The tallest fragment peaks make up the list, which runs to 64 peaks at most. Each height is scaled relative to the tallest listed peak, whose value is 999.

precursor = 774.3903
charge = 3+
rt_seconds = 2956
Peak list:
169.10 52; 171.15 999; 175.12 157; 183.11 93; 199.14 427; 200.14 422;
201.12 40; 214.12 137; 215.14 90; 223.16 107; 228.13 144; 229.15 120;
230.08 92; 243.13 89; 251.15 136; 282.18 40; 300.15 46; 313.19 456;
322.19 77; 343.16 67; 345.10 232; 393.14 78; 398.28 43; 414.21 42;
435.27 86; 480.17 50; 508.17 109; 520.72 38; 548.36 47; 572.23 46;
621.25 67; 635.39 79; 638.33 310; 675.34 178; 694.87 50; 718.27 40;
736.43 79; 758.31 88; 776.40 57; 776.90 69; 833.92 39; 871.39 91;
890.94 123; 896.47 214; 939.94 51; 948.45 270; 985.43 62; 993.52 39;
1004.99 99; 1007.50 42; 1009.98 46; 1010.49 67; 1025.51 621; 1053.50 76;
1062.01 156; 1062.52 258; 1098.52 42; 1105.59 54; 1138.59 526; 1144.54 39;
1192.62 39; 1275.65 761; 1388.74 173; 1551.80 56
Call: VVNIDNDYIHIEC(cam)TSLLFR (near certain)
Modifications: carbamidomethylation on C13 | Elemental formula: C103H161N27O32S | Calculated monoisotopic mass: 2320.1522 Da | Matched intensity: 86% | Cleavages seen: 17 of 18 | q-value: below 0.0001 | Taxon: Aliivibrio salmonicida | Residues the ladder does not order: none
Annotation:
171.15,a2
175.12,y1
183.11,internal SL-H2O
199.14,b2
200.14,internal NI-CO
201.12,internal SL
214.12,internal VN
215.14,internal IE-CO
223.16,internal IH-CO
228.13,internal NI
230.08,internal DN
243.13,internal IE
251.15,internal IH
313.19,b3
322.19,y2
343.16,internal NID
345.10,internal DND
393.14,internal NDY
414.21,internal YIH
435.27,y3
508.17,internal DNDY
548.36,y4
635.39,y5
638.33,y10 2+
694.87,y11 2+
736.43,y6
776.40,y12 2+
776.90,y12 2+ M+1
833.92,y13 2+
890.94,y14 2+
896.47,y7
939.94,y15-NH3 2+
948.45,y15 2+
1004.99,y16 2+
1007.50,y8-H2O
1025.51,y8
1053.50,y17-NH3 2+
1062.01,y17 2+
1062.52,y17 2+ M+1
1138.59,y9
1275.65,y10
1388.74,y11
1551.80,y12

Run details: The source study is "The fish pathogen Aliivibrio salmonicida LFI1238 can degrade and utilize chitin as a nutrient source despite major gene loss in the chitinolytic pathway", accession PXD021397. organism=Aliivibrio salmonicida LFI1238. Protease for the digest: trypsin. Spectra were acquired by HCD fragmentation; the instrument was Q Exactive.